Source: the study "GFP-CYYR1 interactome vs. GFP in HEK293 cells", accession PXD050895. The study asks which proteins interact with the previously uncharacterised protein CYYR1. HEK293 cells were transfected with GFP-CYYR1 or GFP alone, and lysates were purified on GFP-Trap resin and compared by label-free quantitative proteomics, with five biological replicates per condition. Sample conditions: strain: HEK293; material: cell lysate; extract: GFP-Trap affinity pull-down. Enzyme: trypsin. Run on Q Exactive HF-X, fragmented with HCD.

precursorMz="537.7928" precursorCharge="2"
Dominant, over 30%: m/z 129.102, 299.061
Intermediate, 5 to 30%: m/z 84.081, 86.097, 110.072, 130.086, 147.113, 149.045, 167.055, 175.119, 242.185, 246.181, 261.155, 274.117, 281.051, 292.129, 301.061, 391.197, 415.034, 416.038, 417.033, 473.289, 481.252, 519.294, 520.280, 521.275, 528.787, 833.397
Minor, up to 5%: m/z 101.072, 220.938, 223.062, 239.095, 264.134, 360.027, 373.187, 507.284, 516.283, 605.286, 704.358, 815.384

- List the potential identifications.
  1. IKEVNETNK - 99%

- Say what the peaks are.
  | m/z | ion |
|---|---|
| 147.11 | y1 |
| 261.16 | y2 |
| 605.29 | y5 |
| 704.36 | y6 |
| 833.40 | y7 |
| 481.25 | y8²⁺ |
| 242.19 | b2 |
| 129.10 | y1-H2O |
| 130.09 | y1-NH3 |
| 815.38 | y7-H2O |
| 528.79 | p-H2O²⁺ |
| 84.08 | imm(K-NH3) |
| 86.10 | imm(L/I) |

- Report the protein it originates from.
  E3 ubiquitin-protein ligase TRIM33 (TRIM33, Q9UPN9), residues 348 to 356.

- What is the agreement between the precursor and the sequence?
  Expected m/z 537.7931; deviation -0.6 ppm.

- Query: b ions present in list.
  b2.